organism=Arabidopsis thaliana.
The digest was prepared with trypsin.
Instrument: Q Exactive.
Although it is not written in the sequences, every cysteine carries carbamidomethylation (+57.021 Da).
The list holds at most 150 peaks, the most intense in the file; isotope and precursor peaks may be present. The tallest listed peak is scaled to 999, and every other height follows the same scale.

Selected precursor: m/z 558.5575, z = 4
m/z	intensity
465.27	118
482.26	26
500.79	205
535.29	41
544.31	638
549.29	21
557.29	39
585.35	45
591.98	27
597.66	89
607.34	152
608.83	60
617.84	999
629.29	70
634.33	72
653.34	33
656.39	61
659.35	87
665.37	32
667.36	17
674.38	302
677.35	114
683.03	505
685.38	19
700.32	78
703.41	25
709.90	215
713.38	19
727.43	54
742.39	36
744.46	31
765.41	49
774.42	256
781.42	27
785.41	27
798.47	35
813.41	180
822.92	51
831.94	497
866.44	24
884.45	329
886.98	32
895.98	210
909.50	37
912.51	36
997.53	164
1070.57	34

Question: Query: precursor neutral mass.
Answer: 2230.201 Da; that is (m/z − 1.00728) times 4.

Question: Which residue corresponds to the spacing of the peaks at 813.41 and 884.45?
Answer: The distance between the peaks is 71.04, which fits the residue mass of alanine (A), 71.04.

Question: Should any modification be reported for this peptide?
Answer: No.

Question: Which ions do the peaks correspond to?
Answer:
744.46  y7
465.27  y9++
500.79  y10++
544.31  y11++
617.84  y12++
674.38  y13++
709.90  y14++
774.42  y15++
831.94  y16++
895.98  y17++
597.66  y17+++
659.35  y19+++
683.03  y20+++
813.41  b8
884.45  b9
997.53  b10
585.35  y5-NH3
656.39  y6-NH3
727.43  y7-NH3
798.47  y8-NH3
912.51  y9-NH3
1070.57  y11-NH3
608.83  y12-H2O++
665.37  y13-H2O++
765.41  y15-H2O++
822.92  y16-H2O++
886.98  y17-H2O++
866.44  b9-H2O
785.41  a8

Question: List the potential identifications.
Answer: ALAGQKDEALFSANAAALASRR [99%]

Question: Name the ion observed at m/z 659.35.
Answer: m/z 659.35, ion y19+++, the last 19 residues (GQKDEALFSANAAALASRR), charge 3+.